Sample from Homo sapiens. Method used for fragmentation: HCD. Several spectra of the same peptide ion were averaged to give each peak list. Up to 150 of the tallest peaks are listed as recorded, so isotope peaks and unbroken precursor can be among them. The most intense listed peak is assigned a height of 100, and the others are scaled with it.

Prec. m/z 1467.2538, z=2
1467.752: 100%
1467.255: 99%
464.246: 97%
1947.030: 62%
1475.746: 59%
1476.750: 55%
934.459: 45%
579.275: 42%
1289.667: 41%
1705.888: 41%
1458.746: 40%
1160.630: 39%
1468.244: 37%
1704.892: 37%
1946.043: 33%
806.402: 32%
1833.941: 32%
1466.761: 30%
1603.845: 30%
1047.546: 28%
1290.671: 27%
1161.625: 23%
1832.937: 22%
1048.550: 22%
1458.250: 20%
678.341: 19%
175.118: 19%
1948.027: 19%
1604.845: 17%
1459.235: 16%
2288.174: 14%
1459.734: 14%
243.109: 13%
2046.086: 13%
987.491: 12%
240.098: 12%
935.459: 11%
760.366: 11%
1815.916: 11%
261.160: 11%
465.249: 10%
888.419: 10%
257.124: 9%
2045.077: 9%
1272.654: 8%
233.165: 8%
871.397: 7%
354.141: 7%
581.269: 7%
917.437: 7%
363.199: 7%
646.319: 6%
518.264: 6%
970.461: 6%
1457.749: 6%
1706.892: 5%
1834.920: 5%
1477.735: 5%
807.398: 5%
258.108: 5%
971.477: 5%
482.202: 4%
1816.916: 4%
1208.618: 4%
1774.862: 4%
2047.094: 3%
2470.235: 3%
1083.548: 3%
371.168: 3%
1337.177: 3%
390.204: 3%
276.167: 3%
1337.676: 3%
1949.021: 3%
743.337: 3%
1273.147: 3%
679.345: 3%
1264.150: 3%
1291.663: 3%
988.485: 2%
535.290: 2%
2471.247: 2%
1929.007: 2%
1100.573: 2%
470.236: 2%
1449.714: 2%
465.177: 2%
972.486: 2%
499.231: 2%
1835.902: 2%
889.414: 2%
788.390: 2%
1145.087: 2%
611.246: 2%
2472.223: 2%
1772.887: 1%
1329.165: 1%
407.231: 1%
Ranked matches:
#1 FLEQQNQVLQTKWELLQQVNTSTGT	highly likely
Modifications: none; Elemental formula: C129H205N35O43; Share of listed intensity explained: 41%; Cleavages seen: 10 of 24; Stretches of unproven order: F1-L2, Q10-K12, W13-E14, L15-T25
Peak identities: y16 (1833.941); y17 (1947.030); y18 (2046.086); y20 (2288.174); y21^2 (1208.618); y22^2 (1272.654); y23^2 (1337.177); b2 (261.160); b3 (390.204); b4 (518.264); b5 (646.319); b6 (760.366); b7 (888.419); b8 (987.491); b9 (1100.573); b12 (1457.749); b14 (1772.887); y16-18 (1815.916); y17-18 (1929.007); y22-17^2 (1264.150); b6-17 (743.337); b7-17 (871.397); b8-17 (970.461); b9-17 (1083.548); a2 (233.165); p-18^2 (1458.250); p-17^2 (1458.746); p^2 (1467.255); internal QQN (371.168); internal QNQV (470.236); internal QQNQ (499.231); b7 13C (889.414); b8-17 13C (971.477); b8-17 13C2 (972.486); b8 13C (988.485); y22^2 13C (1273.147); y23^2 13C (1337.676); p-17^2 13C (1459.235); p-17^2 13C2 (1459.734); p^2 13C (1467.752); p^2 13C2 (1468.244); y16-18 13C (1816.916); y16 13C (1834.920); y16 13C2 (1835.902); y17 13C (1948.027); y17 13C2 (1949.021); y18 13C (2047.094)